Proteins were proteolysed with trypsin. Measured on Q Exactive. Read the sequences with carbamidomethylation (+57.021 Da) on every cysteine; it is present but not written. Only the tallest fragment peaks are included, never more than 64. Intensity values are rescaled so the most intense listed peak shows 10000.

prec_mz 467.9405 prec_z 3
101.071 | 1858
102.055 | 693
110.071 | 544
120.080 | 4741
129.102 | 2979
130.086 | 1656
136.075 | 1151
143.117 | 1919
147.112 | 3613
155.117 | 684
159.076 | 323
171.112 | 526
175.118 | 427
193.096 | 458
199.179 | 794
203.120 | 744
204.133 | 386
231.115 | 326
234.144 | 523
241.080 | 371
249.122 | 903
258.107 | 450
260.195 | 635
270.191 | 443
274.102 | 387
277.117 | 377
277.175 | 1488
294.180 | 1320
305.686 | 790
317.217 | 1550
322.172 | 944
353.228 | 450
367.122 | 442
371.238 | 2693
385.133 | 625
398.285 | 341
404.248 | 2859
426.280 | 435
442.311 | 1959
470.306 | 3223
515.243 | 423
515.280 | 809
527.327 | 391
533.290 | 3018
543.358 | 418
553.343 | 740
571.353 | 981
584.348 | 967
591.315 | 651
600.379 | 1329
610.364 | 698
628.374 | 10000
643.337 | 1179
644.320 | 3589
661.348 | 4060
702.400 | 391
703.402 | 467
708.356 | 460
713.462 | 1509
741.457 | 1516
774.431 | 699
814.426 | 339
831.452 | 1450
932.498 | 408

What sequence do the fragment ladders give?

The precursor at m/z 467.9405 with charge 3+ has a neutral mass of 1400.800 Da.

y series, C-terminal residue first, counted from water plus a proton (19.018):
y1 147.112: +128.094 = K
y2 260.195: +113.083 = L/I
y3 317.217: +57.022 = G
y4 404.248: +87.031 = S
y5 533.290: +129.042 = E
y6 661.348: +128.058 = Q
y7 774.431: +113.083 = L/I
y8 831.452: +57.021 = G
y9 932.498: +101.046 = T
From the last y ion up to MH+: 469.31 = a gap, left open

b ladder from the N-terminus, baseline proton = 1.007:
b2 270.191: +269.184 = tentatively L/I + R, order unknown
b3 371.238: +101.047 = T
b4 470.306: +99.068 = V
b5 571.353: +101.047 = T
b6 628.374: +57.021 = G
b7 741.457: +113.083 = L/I

Result: <269.184>TVTGLQESGLK, incomplete where a mass is shown. I and L are not distinguished.

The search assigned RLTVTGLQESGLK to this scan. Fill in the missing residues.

269.184 = RL (calculated 269.185)
Peptide mass: 1400.799 Da (calculated).

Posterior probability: 99%
Marked peaks:
101.071: imm(Q)
102.055: imm(E)
129.102: y1-H2O
130.086: y1-NH3
143.117: int(GL-CO)
147.112: y1
159.076: int(TG)
171.112: int(GL)
258.107: int(QE)
260.195: y2
270.191: b2
274.102: int(ESG)
277.175: b5-H2O++
305.686: b6-H2O++
317.217: y3
322.172: y6-H2O++
353.228: b3-H2O
371.238: b3
404.248: y4
442.311: a4
470.306: b4
515.280: y5-H2O
533.290: y5
543.358: a5
553.343: b5-H2O
571.353: b5
600.379: a6
610.364: b6-H2O
628.374: b6
643.337: y6-H2O
644.320: y6-NH3
661.348: y6
713.462: a7
741.457: b7
774.431: y7
814.426: y8-NH3
831.452: y8
932.498: y9